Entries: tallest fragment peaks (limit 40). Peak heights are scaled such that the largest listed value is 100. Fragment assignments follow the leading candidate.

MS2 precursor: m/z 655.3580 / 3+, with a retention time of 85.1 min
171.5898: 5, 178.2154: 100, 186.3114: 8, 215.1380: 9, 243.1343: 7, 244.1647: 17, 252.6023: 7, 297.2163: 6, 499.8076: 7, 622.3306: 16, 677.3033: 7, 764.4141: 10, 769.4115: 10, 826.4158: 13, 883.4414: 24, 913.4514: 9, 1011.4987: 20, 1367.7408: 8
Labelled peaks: 622.33 (y5) | 826.42 (y7 +GF) | 883.44 (y8 +G) | 1011.50 (y10 +GA) | 243.13 (b2 +LE) | 764.41 (b14++) | 215.14 (a2)
Best candidate: LELK(+114.04)ELIGAGGFGQVYR
Estimated probability: 0.90
Mods: a diglycine remnant of ubiquitin on K4 | Elemental formula: C89H142N24O26 | Precursor error: -0.3 ppm | Share of listed intensity explained: 35% | Bond coverage: 6 of 16 | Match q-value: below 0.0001 | Protein match: Mitogen-activated protein kinase kinase kinase 21 (MAP3K21, Q5TCX8) | Position in protein: 124-140 | Protein's organism: Homo sapiens | Precursor neutral mass: 1963.052 Da

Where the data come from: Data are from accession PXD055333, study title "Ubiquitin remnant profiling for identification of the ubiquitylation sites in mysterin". Sample species: Homo sapiens. Conditions of this sample: strain: HEK293T; material: cells; genotype: mysterin RING finger mutant (H4014N) overexpression; extract: K-ε-GG ubiquitin remnant peptide enrichment. Digestion protease: trypsin. Spectra from Orbitrap Fusion Lumos, fragmentation method HCD.